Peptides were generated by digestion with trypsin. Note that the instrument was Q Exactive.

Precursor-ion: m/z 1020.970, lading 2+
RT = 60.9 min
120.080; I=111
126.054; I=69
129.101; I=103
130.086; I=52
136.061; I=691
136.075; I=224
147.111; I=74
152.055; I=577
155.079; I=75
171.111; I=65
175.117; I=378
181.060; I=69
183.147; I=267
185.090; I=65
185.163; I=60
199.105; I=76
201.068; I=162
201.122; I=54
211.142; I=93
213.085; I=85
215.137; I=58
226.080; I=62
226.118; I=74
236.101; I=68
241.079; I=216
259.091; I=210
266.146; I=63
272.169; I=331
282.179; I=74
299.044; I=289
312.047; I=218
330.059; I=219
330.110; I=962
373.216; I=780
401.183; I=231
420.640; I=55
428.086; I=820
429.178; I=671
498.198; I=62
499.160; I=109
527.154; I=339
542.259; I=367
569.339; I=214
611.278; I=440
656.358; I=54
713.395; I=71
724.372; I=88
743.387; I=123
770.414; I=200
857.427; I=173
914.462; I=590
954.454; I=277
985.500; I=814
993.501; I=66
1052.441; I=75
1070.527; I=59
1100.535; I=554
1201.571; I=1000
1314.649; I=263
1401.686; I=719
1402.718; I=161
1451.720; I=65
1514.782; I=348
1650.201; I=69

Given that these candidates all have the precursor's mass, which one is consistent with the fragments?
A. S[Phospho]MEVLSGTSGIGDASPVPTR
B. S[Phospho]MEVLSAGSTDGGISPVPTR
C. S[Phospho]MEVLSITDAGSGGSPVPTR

Candidate C.

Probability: 99%
Fragment assignments:
171.111 PT-CO internal
175.117 y1
185.090 SP internal
199.105 PT internal
201.068 b2-H3PO4
201.122 LS internal
215.137 IT internal
299.044 b2
330.110 b3-H3PO4
373.216 y3
428.086 b3
429.178 b4-H3PO4
499.160 a4
527.154 b4
542.259 b5-H3PO4
569.339 y5
713.395 y7
770.414 y8
914.462 y10
985.500 y11
1100.535 y12
1201.571 y13
1314.649 y14
1401.686 y15
1514.782 y16